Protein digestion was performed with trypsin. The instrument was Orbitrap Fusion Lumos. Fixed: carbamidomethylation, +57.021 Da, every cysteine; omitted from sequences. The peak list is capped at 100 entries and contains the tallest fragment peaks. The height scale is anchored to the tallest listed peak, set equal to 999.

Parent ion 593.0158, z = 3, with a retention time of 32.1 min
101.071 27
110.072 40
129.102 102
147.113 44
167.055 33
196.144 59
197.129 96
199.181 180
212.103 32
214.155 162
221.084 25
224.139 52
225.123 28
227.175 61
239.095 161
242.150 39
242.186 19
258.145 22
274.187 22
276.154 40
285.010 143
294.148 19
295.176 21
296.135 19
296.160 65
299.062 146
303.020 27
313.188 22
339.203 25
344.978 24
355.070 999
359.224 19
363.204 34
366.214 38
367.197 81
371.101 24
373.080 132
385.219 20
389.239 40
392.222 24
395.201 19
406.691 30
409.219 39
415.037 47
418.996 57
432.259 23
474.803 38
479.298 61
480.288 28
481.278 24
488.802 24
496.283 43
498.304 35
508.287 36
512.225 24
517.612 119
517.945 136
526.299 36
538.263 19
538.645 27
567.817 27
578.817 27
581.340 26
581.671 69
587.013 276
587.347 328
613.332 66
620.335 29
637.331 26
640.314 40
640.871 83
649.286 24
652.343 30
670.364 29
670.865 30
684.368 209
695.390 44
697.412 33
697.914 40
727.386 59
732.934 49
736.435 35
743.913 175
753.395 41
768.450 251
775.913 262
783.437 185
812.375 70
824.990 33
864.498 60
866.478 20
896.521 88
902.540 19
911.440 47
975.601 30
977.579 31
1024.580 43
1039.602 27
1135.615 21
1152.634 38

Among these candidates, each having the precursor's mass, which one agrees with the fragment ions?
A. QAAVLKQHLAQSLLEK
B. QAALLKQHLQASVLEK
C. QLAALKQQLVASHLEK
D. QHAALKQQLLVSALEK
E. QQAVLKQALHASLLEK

C
b and y ions with a match: 5 for A, 8 for B, 18 for C, 4 for D and 5 for E.

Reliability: confident, 99%
Labelled peaks:
| m/z | ion |
|---|---|
| 101.07 | a1 |
| 110.07 | imm(H) |
| 129.10 | y1-H2O |
| 147.11 | y1 |
| 214.16 | a2 |
| 224.14 | b2-H2O |
| 225.12 | b2-NH3 |
| 242.15 | b2 |
| 258.15 | y2-H2O |
| 276.15 | y2 |
| 295.18 | b3-H2O |
| 296.14 | internal-ASH |
| 296.16 | b3-NH3 |
| 313.19 | b3 |
| 366.21 | b4-H2O |
| 367.20 | b4-NH3 |
| 385.22 | internal-KQQ |
| 389.24 | y3 |
| 392.22 | y7^2 |
| 409.22 | internal-ASHL |
| 432.26 | b8-H2O^2 |
| 479.30 | b5-H2O |
| 488.80 | b9-H2O^2 |
| 498.30 | internal-LKQQ |
| 508.29 | y4-H2O |
| 526.30 | y4 |
| 567.82 | y10-H2O^2 |
| 587.01 | precursor-H2O^3 |
| 587.35 | precursor-NH3^3 |
| 613.33 | y5 |
| 640.87 | y11^2 |
| 684.37 | y6 |
| 697.41 | y12^2 |
| 697.91 | y12^2 M+1 |
| 732.93 | y13^2 |
| 736.44 | b7-NH3 |
| 768.45 | y14^2 |
| 783.44 | y7 |
| 824.99 | y15^2 |
| 864.50 | b8-NH3 |
| 896.52 | y8 |
| 977.58 | b9-NH3 |
| 1024.58 | y9 |
| 1135.62 | y10-NH3 |
| 1152.63 | y10 |